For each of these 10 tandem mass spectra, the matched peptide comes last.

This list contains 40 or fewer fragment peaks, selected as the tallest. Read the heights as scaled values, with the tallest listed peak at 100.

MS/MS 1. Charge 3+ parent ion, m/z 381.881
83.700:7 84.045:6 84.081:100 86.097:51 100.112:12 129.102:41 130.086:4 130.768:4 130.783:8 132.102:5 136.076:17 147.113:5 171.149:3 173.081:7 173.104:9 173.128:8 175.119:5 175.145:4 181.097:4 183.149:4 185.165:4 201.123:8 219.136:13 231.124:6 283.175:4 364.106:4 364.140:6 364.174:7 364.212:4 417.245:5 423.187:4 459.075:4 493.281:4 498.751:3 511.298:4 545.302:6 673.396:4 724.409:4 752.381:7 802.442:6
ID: KYQNVKHNL - high, 90%
Species: Homo sapiens
Peak identities: 84.045 -> imm Q-NH3, 84.081 -> imm K-NH3, 86.097 -> imm L/I, 132.102 -> y(1), 136.076 -> imm Y, 511.298 -> y(4), 724.409 -> y(6)

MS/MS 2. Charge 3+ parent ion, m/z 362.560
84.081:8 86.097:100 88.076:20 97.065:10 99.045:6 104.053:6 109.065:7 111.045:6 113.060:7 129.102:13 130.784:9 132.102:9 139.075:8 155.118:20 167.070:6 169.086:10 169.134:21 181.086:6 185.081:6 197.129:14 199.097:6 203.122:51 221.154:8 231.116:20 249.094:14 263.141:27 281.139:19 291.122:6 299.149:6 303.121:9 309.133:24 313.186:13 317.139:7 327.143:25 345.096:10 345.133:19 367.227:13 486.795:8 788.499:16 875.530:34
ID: LPSSIRTKAL - high, 90%
Species: Homo sapiens
Peak identities: 84.081 -> imm K-NH3, 86.097 -> imm L/I, 132.102 -> y(1), 486.795 -> y(9)^2, 788.499 -> y(7), 875.530 -> y(8)

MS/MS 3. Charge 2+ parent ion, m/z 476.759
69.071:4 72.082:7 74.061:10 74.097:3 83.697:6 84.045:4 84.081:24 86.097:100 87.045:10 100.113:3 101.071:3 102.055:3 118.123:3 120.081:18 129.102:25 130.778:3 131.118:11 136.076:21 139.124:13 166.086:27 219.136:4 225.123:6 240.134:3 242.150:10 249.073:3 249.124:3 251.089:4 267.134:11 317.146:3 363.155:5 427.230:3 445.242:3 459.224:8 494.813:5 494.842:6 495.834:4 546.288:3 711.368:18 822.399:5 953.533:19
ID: IQKTGGTTF - high, 90%
Peak identities: 74.061 -> imm T, 84.045 -> imm Q-NH3, 84.081 -> imm K-NH3, 86.097 -> imm L/I, 101.071 -> imm Q, 120.081 -> imm F, 166.086 -> y(1), 225.123 -> b(2)-NH3, 242.150 -> b(2), 249.124 -> y(2)-H2O, 267.134 -> y(2), 317.146 -> TGGT internal, 711.368 -> y(7), 822.399 -> y(8)-NH3

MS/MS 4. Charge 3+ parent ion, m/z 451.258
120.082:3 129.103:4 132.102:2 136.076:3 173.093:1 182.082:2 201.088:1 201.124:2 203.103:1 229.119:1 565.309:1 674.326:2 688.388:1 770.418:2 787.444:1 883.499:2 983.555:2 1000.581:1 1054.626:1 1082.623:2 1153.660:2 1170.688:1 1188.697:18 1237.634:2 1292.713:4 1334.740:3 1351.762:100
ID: RRFVEVGRVAY - high, 90%
Species: Homo sapiens
Peak identities: 120.082 -> imm F, 136.076 -> imm Y, 182.082 -> y(1), 565.309 -> y(5), 688.388 -> b(5), 983.555 -> b(8)-NH3, 1000.581 -> b(8), 1082.623 -> b(9)-NH3, 1153.660 -> b(10)-NH3, 1170.688 -> b(10), 1351.762 -> p

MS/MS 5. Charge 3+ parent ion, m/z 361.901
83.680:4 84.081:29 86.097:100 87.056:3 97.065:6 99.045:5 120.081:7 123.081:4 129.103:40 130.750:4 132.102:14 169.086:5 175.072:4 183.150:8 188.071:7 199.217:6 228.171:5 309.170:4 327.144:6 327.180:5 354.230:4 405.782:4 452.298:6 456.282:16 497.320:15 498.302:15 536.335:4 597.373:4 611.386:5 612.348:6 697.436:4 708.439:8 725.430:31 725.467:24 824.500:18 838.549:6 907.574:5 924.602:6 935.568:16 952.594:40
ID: KVLDLRINL - very high, 99%
Species: Homo sapiens
Peak identities: 84.081 -> imm K-NH3, 86.097 -> imm L/I, 87.056 -> imm N, 132.102 -> y(1), 228.171 -> b(2), 354.230 -> b(6)-H2O^2, 456.282 -> b(4), 497.320 -> y(4)-H2O, 498.302 -> y(4)-NH3, 611.386 -> y(5)-NH3, 708.439 -> b(6)-NH3, 725.430 -> y(6)-H2O, 725.467 -> b(6), 838.549 -> b(7), 924.602 -> a(8), 935.568 -> b(8)-NH3, 952.594 -> b(8)

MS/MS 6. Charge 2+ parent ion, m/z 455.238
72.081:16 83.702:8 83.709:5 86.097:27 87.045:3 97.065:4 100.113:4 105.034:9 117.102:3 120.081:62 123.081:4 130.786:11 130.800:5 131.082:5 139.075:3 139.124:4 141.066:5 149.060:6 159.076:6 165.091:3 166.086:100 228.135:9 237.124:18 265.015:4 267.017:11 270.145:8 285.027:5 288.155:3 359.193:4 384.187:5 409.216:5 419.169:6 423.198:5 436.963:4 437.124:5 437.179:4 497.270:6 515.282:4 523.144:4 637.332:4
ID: VQSSIASAF - very high, 99%
Species: Homo sapiens
Peak identities: 72.081 -> imm V, 86.097 -> imm L/I, 120.081 -> imm F, 131.082 -> AS-CO internal, 141.066 -> AS-H2O internal, 159.076 -> AS internal, 166.086 -> y(1), 228.135 -> b(2), 237.124 -> y(2), 270.145 -> SSI-H2O internal, 288.155 -> SSI internal, 359.193 -> SSIA internal, 384.187 -> b(4)-H2O, 497.270 -> b(5)-H2O, 515.282 -> b(5)

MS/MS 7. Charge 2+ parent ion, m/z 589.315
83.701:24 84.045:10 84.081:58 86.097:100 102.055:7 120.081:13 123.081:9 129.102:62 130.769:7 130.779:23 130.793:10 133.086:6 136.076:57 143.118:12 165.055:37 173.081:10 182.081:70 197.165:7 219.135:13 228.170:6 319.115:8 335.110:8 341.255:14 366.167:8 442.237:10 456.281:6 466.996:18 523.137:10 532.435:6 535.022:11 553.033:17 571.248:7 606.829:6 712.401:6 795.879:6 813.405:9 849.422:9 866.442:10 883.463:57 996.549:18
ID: KVIDQQNGLY - very high, 99%
Species: Homo sapiens
Peak identities: 84.045 -> imm Q-NH3, 84.081 -> imm K-NH3, 86.097 -> imm L/I, 136.076 -> imm Y, 182.081 -> y(1), 228.170 -> b(2), 341.255 -> b(3), 442.237 -> b(8)^2, 456.281 -> b(4), 712.401 -> b(6), 866.442 -> b(8)-NH3, 883.463 -> b(8), 996.549 -> b(9)

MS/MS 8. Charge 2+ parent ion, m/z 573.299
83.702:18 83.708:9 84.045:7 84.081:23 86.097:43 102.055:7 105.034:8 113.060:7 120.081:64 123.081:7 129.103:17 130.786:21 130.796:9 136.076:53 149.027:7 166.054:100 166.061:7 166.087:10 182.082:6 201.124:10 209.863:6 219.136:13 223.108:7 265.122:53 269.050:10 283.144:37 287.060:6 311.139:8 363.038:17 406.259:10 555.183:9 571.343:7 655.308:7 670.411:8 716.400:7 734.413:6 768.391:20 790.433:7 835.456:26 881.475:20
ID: FYTKDLIVM[+15.9949] - very high, 99%
Species: Homo sapiens
Peak identities: 84.081 -> imm K-NH3, 86.097 -> imm L/I, 102.055 -> y(1)-CH4SO, 120.081 -> imm F, 136.076 -> imm Y, 166.054 -> y(1), 201.124 -> y(2)-CH4SO, 265.122 -> y(2), 283.144 -> a(2), 311.139 -> b(2), 655.308 -> b(5), 670.411 -> y(6)-CH4SO, 716.400 -> y(6)-H2O, 734.413 -> y(6), 768.391 -> b(6), 835.456 -> y(7), 881.475 -> b(7)

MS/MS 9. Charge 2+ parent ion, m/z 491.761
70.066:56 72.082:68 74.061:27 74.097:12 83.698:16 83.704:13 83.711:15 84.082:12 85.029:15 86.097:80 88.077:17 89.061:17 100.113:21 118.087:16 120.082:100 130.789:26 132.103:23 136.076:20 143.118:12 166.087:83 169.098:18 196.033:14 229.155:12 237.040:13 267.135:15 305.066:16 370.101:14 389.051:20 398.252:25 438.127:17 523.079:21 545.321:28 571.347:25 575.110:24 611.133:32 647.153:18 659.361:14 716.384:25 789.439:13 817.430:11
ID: RQIFNGTF - very high, 99%
Species: Homo sapiens
Peak identities: 74.061 -> imm T, 86.097 -> imm L/I, 120.082 -> imm F, 166.087 -> y(1), 267.135 -> y(2), 398.252 -> b(3), 545.321 -> b(4), 659.361 -> b(5), 716.384 -> b(6), 789.439 -> a(7), 817.430 -> b(7)

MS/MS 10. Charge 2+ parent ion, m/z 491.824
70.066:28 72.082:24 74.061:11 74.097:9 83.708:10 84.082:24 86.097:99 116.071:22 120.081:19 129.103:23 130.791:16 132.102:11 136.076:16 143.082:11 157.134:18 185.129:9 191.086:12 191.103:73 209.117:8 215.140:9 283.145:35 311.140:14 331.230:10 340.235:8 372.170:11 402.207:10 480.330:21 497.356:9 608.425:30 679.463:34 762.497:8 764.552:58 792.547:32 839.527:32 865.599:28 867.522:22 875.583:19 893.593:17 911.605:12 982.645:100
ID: RPLLKAITA - very high, 99%
Species: Homo sapiens
Peak identities: 70.066 -> imm P, 74.061 -> imm T, 84.082 -> imm K-NH3, 86.097 -> imm L/I, 191.103 -> y(2), 331.230 -> b(6)-H2O^2, 340.235 -> b(6)^2, 480.330 -> b(4), 608.425 -> b(5), 679.463 -> b(6), 764.552 -> a(7), 792.547 -> b(7), 865.599 -> a(8), 875.583 -> b(8)-H2O, 893.593 -> b(8), 982.645 -> p

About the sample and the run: The sample originates from Homo sapiens. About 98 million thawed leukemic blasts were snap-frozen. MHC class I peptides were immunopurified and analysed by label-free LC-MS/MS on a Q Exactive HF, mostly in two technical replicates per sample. There was no protease digestion in this experiment. Acquired on Q Exactive HF.